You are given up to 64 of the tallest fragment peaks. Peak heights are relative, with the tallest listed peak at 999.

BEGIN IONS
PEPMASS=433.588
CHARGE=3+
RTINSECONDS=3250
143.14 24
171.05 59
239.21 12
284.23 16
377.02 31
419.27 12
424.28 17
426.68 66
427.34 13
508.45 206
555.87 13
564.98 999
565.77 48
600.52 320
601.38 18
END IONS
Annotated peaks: y8²⁺ 426.68, y9²⁺ 508.45, y10²⁺ 564.98, y10³⁺ 377.02, y11²⁺ 600.52, b2 171.05, b3 284.23, a2 143.14
Peptide call: VALYGVDHLIAK
Confidence: 90%
Chemical formula: C61H99N15O16; Theoretical neutral mass: 1297.7394 Da; Intensity explained: 93%; Bond coverage: 4 of 11; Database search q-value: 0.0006; Species: Butyrivibrio fibrisolvens; Order not fixed by the main ion series: G5-K12

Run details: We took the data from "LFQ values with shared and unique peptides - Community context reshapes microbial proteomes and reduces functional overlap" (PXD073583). Sample conditions: medium: YCFA medium. The enzyme used for digestion was trypsin. The fragments were produced by CID. Fragment m/z values are accurate only to about 0.5.